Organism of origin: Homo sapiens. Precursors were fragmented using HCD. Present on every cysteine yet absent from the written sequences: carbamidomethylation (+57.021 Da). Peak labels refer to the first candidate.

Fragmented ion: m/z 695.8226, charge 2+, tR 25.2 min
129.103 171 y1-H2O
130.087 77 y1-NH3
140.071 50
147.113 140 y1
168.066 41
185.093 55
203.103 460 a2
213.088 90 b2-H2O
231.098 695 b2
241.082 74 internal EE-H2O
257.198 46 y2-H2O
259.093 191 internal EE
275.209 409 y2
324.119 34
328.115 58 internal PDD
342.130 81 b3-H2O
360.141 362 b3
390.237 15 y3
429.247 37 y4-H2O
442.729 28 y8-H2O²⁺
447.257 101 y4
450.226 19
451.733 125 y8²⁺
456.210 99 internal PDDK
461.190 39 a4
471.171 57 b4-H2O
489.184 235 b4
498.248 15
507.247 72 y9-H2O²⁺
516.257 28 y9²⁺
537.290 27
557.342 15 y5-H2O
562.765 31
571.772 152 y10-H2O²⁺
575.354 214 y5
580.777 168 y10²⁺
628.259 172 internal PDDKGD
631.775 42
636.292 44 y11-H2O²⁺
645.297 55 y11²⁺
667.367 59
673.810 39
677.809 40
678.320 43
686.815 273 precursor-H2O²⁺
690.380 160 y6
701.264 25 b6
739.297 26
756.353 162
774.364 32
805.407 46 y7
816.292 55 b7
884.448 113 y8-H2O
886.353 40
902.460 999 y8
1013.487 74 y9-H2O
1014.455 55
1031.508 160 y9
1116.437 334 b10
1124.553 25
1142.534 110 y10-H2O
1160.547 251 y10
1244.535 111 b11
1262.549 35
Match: TEEEPDDKGDKK
Conf.: 0.99
Chemical formula: C56H91N15O26 | Theoretical neutral mass: 1389.6260 Da | Share of listed intensity explained: 89% | Cleavages seen: 11 of 11